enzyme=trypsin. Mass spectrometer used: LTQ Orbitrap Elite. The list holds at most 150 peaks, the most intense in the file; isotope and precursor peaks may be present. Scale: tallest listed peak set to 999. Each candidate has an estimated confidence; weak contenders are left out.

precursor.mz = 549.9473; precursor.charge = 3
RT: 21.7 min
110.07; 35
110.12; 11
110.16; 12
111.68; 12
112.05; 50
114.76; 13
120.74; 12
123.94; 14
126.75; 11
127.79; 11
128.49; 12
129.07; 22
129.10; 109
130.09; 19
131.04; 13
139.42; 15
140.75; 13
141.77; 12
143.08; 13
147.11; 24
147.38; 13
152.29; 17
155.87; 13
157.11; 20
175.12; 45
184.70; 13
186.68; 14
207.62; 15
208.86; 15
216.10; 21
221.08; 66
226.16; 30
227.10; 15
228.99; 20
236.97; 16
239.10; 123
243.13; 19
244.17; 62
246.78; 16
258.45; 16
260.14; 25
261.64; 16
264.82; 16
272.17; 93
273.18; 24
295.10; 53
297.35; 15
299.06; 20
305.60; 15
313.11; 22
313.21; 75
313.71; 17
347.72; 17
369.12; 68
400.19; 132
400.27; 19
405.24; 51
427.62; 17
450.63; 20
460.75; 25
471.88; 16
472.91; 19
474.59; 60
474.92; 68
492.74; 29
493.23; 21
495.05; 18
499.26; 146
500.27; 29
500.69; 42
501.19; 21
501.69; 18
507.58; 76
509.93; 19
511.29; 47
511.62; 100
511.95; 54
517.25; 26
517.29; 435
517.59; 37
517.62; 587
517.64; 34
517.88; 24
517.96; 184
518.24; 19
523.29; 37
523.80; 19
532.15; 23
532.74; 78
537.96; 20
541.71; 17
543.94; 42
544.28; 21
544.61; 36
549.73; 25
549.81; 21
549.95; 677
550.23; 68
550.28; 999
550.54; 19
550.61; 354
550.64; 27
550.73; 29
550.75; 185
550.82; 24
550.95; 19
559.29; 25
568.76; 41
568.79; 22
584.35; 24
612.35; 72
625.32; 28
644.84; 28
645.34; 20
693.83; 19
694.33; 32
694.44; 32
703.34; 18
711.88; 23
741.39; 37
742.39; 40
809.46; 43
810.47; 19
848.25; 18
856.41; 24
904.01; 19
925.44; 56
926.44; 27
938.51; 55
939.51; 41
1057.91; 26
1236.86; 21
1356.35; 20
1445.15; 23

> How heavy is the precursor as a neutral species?
Neutral mass: 1646.820 Da; formula: (m/z − 1.00728) × 3.

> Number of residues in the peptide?
14 residues.

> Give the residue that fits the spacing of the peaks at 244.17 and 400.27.
The residue matching the gap of 156.10 is arginine (R), residue mass 156.10.

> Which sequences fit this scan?
RAGDVLEDS(+79.97)PKRPK
Match confidence: 0.99

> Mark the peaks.
147.11 -> y(1) | 244.17 -> y(2) | 400.27 -> y(3) | 313.21 -> y(5)²⁺ | 400.19 -> b(4) | 499.26 -> b(5) | 612.35 -> b(6) | 741.39 -> b(7) | 856.41 -> b(8) | 129.10 -> y(1)-H2O | 130.09 -> y(1)-NH3 | 226.16 -> y(2)-H2O | 694.44 -> y(6)-H3PO4 | 347.72 -> y(6)-H3PO4²⁺ | 809.46 -> y(7)-H3PO4 | 405.24 -> y(7)-H3PO4²⁺ | 938.51 -> y(8)-H3PO4 | 925.44 -> b(9)-H3PO4 | 693.83 -> b(12)-H2O²⁺ | 584.35 -> a(6) | 517.29 -> precursor-H3PO4³⁺ | 543.94 -> precursor-H2O³⁺ | 549.95 -> precursor³⁺ | 313.71 -> y(5)²⁺+i | 500.27 -> b(5)+i | 517.62 -> precursor-H3PO4³⁺+i | 517.96 -> precursor-H3PO4³⁺+2i | 544.28 -> precursor-H2O³⁺+i | 544.61 -> precursor-H2O³⁺+2i | 550.28 -> precursor³⁺+i | 550.61 -> precursor³⁺+2i | 694.33 -> b(12)-H2O²⁺+i | 810.47 -> y(7)-H3PO4+i | 926.44 -> b(9)-H3PO4+i | 939.51 -> y(8)-H3PO4+i

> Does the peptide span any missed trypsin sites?
After R1 and K11; 2 in total.

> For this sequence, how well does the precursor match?
The computed m/z is 549.9453; the error is therefore +3.6 ppm.

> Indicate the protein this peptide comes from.
Hepatoma-derived growth factor (Hdgf, P51859), residues 157 to 170.

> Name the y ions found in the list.
y1, y2, y3 and y5.